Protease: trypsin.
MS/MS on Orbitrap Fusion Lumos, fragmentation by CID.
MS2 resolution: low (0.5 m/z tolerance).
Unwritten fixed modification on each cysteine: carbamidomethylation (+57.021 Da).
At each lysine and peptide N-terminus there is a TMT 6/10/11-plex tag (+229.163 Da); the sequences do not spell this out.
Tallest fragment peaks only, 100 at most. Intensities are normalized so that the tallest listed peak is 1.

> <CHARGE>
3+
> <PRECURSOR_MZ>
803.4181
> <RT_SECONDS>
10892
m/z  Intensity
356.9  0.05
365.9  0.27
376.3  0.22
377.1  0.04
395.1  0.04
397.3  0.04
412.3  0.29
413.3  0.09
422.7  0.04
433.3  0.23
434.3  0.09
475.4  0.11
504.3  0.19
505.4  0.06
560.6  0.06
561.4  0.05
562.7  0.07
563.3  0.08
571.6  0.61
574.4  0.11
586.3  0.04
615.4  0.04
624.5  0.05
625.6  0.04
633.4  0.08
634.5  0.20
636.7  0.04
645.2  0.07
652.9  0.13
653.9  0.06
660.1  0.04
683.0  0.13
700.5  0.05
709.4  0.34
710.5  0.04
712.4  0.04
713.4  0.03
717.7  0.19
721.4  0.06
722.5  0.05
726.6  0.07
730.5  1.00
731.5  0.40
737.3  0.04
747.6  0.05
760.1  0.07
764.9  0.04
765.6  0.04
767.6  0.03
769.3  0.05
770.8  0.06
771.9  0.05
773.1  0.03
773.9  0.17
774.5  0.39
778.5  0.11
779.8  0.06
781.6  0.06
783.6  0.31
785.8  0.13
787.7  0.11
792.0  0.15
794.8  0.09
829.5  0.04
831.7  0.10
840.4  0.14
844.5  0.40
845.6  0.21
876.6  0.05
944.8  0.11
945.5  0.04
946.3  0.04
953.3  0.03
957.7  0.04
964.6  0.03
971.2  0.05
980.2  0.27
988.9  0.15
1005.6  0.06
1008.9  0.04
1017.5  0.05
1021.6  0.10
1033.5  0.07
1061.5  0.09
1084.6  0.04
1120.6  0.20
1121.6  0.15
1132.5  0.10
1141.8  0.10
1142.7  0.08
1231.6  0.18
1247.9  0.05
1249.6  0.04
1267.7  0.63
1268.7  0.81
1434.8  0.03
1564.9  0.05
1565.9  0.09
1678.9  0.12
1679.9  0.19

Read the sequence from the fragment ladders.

The precursor appears at m/z 803.4181 with charge 3+; its neutral mass is 2407.232 Da.

y ladder as read from the C-terminus, with water plus a proton (19.018) as the base:
y1 376.3: +357.3 = K(+229.16)
y2 433.3: +57.0 = G
y3 504.3: +71.0 = A
y4 633.4: +129.1 = E
y5 730.5: +97.1 = P
y6 844.5: +114.0 = N
y7 957.7: +113.2 = L/I
y9 1141.8: +184.1 = a mass that would fit A + L/I, or P + S
Interval from the last y ion to the full peptide (MH+): 1266.4 = an open gap

b series from the N-terminal end, starting value H+ (1.007):
b? 747.6: +746.6 = a mass that would fit C(+57.02) + K(+229.16), after taking off the terminal +229.16
b? 876.6: +129.0 = E
b? 1005.6: +129.0 = E
b? 1120.6: +115.0 = D
b? 1267.7: +147.1 = F
b? 1564.9: +297.2 = a mass that would fit C(+57.02) + H
b? 1678.9: +114.0 = N

These steps get as far as [746.6 Da]EEDF[184.1 Da]LNPEAGK, leaving the gaps open. Leu and Ile weigh the same, so both are written L.

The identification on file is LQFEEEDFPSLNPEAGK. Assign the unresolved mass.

746.6 Da is [+229.1629]-LQFE, whose residues add up to 746.417.
184.1 Da is PS, whose residues add up to 184.085.
The peptide's calculated mass is 2407.231 Da.

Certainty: very strong, 99%
Fragment annotation: 365.9 -> y5^2+, 376.3 -> y1, 377.1 -> y1 isotope, 433.3 -> y2, 434.3 -> y2 isotope, 504.3 -> y3, 505.4 -> y3 isotope, 571.6 -> y9^2+, 615.4 -> y4-H2O, 633.4 -> y4, 634.5 -> b8^2+, 683.0 -> b9^2+, 712.4 -> y5-H2O, 730.5 -> y5, 731.5 -> y5 isotope, 747.6 -> b4, 773.9 -> b11-H2O^2+, 831.7 -> y13^2+, 840.4 -> b12^2+, 844.5 -> y6, 845.6 -> y6 isotope, 876.6 -> b5, 957.7 -> y7, 988.9 -> b15^2+, 1005.6 -> b6, 1033.5 -> y16^2+, 1120.6 -> b7, 1121.6 -> b7 isotope, 1141.8 -> y9, 1142.7 -> y9 isotope, 1249.6 -> b8-H2O, 1267.7 -> b8, 1564.9 -> b11, 1678.9 -> b12